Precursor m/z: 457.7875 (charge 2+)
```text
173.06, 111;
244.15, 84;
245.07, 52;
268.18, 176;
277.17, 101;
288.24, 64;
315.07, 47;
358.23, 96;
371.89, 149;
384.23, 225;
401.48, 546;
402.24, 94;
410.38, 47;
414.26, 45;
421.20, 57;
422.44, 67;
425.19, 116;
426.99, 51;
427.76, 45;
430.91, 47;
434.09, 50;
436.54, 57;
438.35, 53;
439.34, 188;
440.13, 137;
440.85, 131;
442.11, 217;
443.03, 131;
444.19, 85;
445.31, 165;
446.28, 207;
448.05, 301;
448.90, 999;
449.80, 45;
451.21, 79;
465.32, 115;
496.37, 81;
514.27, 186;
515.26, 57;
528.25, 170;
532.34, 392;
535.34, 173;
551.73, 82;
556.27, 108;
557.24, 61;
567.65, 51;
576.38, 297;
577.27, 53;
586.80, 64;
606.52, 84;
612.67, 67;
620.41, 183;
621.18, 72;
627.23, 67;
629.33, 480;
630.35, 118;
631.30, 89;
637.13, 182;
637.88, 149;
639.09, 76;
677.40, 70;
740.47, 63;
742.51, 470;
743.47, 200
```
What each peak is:
288.24: y2 +LR
401.48: y3 +I
629.33: y5 +DL
742.51: y6 +I
371.89: y6++
422.44: y7++ +T
173.06: b2 +AT
627.23: b6
740.47: b7 +L
268.18: b3-H2O
496.37: b5-H2O or y4-H2O
514.27: b5 or y4
448.90: prec-H2O++
630.35: y5 isotope
743.47: y6 isotope
Matches:
* ATIDLILR: firm
Modifications: none
Precursor error: +0.9 ppm
Bond coverage: 6 of 7
Observed mass: 913.560 Da

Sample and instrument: Species sampled: Ceratopteris richardii. Recorded for this sample: run type: fraction series; material: frond extract; extract: native extract, size exclusion chromatography. Protease: trypsin. Spectrometer: Orbitrap Fusion. MS2 resolution: low (0.5 m/z tolerance).